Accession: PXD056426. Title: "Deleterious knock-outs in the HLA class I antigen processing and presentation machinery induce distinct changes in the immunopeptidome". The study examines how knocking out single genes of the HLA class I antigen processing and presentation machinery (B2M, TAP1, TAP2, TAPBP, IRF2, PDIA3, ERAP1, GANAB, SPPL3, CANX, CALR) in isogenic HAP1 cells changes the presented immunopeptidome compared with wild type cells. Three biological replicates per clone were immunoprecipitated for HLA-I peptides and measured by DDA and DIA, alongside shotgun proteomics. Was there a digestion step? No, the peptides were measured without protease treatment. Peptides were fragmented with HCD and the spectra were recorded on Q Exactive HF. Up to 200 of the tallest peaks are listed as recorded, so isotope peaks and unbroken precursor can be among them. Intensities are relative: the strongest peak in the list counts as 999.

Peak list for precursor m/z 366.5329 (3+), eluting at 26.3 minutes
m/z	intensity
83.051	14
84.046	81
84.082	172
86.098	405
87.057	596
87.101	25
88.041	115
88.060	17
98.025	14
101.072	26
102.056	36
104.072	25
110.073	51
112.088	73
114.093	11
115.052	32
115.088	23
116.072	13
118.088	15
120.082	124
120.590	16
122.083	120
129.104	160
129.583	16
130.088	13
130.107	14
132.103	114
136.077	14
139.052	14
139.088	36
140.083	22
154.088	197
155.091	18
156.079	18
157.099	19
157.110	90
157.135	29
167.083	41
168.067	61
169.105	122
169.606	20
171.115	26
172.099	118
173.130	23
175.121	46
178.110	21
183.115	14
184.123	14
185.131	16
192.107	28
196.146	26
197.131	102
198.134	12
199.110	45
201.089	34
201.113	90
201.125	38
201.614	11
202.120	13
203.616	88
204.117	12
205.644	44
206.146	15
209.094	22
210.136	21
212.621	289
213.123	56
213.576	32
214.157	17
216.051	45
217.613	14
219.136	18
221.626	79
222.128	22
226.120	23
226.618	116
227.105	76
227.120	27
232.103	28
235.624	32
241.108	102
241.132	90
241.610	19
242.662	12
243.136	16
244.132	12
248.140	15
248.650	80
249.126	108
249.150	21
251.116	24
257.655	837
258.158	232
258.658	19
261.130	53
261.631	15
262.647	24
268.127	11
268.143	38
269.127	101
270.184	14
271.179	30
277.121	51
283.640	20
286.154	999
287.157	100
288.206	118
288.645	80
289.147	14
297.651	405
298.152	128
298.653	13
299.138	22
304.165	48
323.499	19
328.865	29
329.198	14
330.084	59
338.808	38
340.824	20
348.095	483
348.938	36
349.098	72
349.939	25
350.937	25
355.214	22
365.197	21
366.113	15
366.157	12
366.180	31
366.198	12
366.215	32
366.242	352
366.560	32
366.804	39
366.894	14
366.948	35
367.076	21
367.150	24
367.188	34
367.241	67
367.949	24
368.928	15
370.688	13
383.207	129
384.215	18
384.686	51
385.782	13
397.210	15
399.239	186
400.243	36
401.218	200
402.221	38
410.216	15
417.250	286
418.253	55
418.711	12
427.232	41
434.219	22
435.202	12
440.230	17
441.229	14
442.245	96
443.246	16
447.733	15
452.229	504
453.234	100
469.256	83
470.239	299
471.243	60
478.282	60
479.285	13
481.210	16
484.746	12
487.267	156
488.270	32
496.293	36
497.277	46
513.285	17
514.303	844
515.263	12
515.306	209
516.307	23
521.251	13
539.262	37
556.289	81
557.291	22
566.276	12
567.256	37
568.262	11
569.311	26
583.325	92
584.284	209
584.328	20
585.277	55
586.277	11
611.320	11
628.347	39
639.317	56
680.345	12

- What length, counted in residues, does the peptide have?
  The peptide has 9 residues.

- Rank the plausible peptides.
  REPSNPERL
Posterior probability: 99%

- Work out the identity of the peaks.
  286.154 -> b2 | 514.303 -> y4 | 257.655 -> y4^2 | 87.057 -> imm(N) | 452.229 -> b4-18 | 86.098 -> imm(L/I) | 470.239 -> b4 | 417.250 -> y3 | 258.158 -> y4^2 isotope | 584.284 -> b5 | 515.306 -> y4 isotope | 399.239 -> y3-18 | 383.207 -> b3 | 288.206 -> y2 | 226.618 -> b4-18^2 | 132.103 -> y1 | 269.127 -> b2-17 | 453.234 -> b4-18 isotope | 287.157 -> b2 isotope | 442.245 -> a4 | 84.046 -> imm(E-18) | 556.289 -> a5 | 248.650 -> y4-18^2 | 227.105 -> int(EP) | 112.088 -> imm(R-17) | 471.243 -> b4 isotope | 585.277 -> b5 isotope | 418.253 -> y3 isotope | 497.277 -> y4-17 | 199.110 -> int(EP-28) | 628.347 -> y5 | 268.143 -> b2-18 | 567.256 -> b5-17 | 102.056 -> imm(E) | 400.243 -> y3-18 isotope | 496.293 -> y4-18 | 235.624 -> b4^2 | 271.179 -> y2-17 | 192.107 -> b3^2 | 227.120 -> b4-18^2 isotope | 87.101 -> imm(L/I) isotope | 516.307 -> y4 2nd isotope | 557.291 -> a5 isotope | 355.214 -> a3 | 299.138 -> int(PSN) | 209.094 -> int(EP-18) | 249.150 -> y4-18^2 isotope | 283.640 -> b5-18^2 | 258.658 -> y4^2 2nd isotope | 384.215 -> b3 isotope | 88.060 -> imm(N) isotope | 443.246 -> a4 isotope | 566.276 -> b5-18 | 611.320 -> y5-17 | 568.262 -> b5-17 isotope | 586.277 -> b5 2nd isotope | 114.093 -> y1-18

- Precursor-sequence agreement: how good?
  Theory gives m/z 366.5281; the error is then +13.1 ppm.

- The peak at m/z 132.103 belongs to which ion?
  Ion y1 is the peak at m/z 132.103: the last residue (L), charge 1+.

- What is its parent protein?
  Eukaryotic translation initiation factor 4B (EIF4B, P23588), residues 128 to 136.